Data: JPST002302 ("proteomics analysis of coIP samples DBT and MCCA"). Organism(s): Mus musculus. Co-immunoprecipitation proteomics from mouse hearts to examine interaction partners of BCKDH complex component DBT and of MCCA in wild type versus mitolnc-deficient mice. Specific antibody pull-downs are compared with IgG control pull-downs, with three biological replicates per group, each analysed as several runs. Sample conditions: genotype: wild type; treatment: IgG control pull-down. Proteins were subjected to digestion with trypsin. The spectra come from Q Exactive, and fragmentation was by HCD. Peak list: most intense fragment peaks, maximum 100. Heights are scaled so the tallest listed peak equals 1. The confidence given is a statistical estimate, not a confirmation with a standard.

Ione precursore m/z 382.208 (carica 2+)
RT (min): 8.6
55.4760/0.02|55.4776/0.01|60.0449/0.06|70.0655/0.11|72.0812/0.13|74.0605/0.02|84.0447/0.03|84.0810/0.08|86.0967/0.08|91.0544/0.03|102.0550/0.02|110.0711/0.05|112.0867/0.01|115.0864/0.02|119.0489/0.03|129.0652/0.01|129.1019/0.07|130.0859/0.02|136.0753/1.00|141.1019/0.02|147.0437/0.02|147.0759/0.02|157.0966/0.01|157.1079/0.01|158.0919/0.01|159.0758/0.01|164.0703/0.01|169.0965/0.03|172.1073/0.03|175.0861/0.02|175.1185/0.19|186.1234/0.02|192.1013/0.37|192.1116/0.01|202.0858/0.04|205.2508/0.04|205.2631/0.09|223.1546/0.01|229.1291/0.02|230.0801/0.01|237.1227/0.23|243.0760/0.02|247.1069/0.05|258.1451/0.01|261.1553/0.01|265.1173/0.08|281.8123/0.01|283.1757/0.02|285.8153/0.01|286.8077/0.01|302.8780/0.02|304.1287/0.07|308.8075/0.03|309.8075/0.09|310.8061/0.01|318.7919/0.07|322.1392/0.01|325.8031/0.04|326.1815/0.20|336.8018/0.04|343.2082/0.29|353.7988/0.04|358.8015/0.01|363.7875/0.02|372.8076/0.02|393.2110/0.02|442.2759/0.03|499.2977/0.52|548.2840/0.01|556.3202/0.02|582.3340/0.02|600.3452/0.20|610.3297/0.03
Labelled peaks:
175.1185,y1 +R
343.2082,y3 +AP
442.2759,y4 +V
499.2977,y5 +G
600.3452,y6 +T
265.1173,b2 +YT
322.1392,b3 +G
157.1079,y1-H2O
158.0919,y1-NH3
326.1815,y3-NH3
582.3340,y6-H2O
247.1069,b2-H2O
304.1287,b3-H2O
237.1227,a2
129.1019,internal GV-CO
141.1019,internal AP-CO
157.0966,internal GV
159.0758,internal TG
169.0965,internal AP
258.1451,internal TGV
70.0655,imm P
72.0812,imm V
74.0605,imm T
112.0867,imm R-NH3
136.0753,imm Y
Top candidate: YTGVAPR - almost certain, 98%
Mods: none
Elemental formula: C34H54N10O10
Matched intensity: 66%
Cleavages seen: 5 of 6
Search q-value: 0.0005
Precursor neutral mass: 762.401 Da